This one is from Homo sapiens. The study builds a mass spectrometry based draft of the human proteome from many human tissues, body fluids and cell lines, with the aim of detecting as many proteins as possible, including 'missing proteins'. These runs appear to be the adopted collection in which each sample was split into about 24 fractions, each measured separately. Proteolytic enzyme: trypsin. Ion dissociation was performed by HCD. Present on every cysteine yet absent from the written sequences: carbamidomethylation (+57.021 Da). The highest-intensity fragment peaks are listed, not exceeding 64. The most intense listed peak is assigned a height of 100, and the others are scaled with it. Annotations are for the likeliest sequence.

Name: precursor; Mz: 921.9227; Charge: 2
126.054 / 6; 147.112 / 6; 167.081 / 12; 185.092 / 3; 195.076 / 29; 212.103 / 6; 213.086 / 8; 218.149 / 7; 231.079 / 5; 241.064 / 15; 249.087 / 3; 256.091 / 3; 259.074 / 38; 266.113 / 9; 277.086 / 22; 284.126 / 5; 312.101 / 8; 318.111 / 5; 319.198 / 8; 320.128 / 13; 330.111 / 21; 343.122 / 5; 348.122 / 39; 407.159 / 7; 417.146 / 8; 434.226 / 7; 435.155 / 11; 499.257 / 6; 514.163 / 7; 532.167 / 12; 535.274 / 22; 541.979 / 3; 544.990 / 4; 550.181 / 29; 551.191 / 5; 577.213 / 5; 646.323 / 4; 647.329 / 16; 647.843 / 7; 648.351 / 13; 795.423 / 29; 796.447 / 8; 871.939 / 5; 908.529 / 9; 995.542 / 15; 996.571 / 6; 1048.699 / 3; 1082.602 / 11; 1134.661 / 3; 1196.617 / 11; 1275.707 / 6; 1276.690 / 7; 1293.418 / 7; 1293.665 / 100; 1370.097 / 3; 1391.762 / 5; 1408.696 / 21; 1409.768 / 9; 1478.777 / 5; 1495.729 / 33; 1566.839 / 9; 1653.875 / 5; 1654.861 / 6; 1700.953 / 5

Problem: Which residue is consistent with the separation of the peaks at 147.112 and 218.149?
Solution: Between the peaks lies a gap of 71.037, matching alanine (A), for which the residue mass is 71.037.

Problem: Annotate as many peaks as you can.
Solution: 1293.665 = y12; 348.122 = b3; 259.074 = b2-H2O; 1495.729 = y14; 550.181 = b5; 795.423 = y7; 277.086 = b2; 535.274 = y5; 1408.696 = y13; 330.111 = b3-H2O; 995.542 = y9; 648.351 = y6; 320.128 = a3; 532.167 = b5-H2O; 1196.617 = y11; 435.155 = b4; 213.086 = b2-CH4SO; 417.146 = b4-H2O; 319.198 = y3; 434.226 = y4; 407.159 = a4; 218.149 = y2; 147.112 = y1; 212.103 = int PN; 284.126 = b3-CH4SO; 646.323 = int PNSSIF; 249.087 = a2

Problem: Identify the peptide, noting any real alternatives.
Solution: [Acetyl]-M[Oxidation]SASDPNSSIFLTDTAK (prob. 99%)

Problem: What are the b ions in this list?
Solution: b2, b3, b4 and b5.

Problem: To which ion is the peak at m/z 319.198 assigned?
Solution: mz=319.198; ion=y3; description=the last 3 residues (TAK), charge 1+